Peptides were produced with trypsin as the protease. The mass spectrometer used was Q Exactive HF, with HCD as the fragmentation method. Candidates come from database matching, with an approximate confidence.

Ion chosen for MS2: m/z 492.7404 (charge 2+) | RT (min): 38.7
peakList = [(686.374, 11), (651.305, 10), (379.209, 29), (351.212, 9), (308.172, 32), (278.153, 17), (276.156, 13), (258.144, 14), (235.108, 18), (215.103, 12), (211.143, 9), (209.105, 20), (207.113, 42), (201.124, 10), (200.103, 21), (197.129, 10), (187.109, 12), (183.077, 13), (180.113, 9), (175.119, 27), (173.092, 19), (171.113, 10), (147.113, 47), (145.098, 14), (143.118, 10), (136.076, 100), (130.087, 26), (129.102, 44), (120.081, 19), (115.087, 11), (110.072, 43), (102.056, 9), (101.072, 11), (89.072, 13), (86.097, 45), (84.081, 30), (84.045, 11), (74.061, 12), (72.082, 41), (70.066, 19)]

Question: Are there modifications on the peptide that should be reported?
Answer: Yes, modified as follows: oxidation on M5.

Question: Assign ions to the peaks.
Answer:
y1 +K: 147.113
y2 +E: 276.156
y5 +EM(ox)V: 651.305
b2 +YA: 235.108
y1-18: 129.102
y1-17: 130.087
y2-18: 258.144
y6-64: 686.374
a2: 207.113
imm(V): 72.082
imm(E-18): 84.045
imm(K-17): 84.081
imm(E): 102.056
imm(Y): 136.076

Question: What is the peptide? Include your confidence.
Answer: YAVEM(ox)VEK
How sure: confident

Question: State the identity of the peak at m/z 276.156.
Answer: The identity of the m/z 276.156 peak is y2: the last 2 residues (EK), charge 1+.

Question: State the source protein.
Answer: Nose resistant to fluoxetine protein 6 (nrf-6, Q09225, Caenorhabditis elegans), residues 94 to 101.